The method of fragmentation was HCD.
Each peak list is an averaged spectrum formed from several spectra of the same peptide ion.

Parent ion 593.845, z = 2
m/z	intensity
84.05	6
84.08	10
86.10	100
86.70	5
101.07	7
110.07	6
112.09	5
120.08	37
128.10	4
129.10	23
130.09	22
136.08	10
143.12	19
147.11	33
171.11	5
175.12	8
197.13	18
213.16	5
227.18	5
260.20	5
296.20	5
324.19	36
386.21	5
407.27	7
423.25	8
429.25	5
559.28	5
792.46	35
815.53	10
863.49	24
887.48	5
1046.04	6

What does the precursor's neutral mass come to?
By the relation M = (m/z − 1.00728) × 2, M is 1185.675 Da.

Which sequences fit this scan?
- Q[Gln->pyro-Glu]IVAGTNLFIK [0.99]

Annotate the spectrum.
mz,ion
86.10,imm. L/I
120.08,imm. F
324.19,b3
792.46,y7
147.11,y1
863.49,y8
129.10,y1-H2O
130.09,y1-NH3
143.12,VA-CO internal
197.13,a2
84.08,imm. K-NH3
423.25,y8-H2O++
407.27,y3
84.05,a1
213.16,IV internal
171.11,VA internal
260.20,y2
296.20,a3
386.21,GTNL internal

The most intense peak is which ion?
The peak at m/z 86.10 is assigned to imm. L/I, which represents the immonium ion of leucine or isoleucine.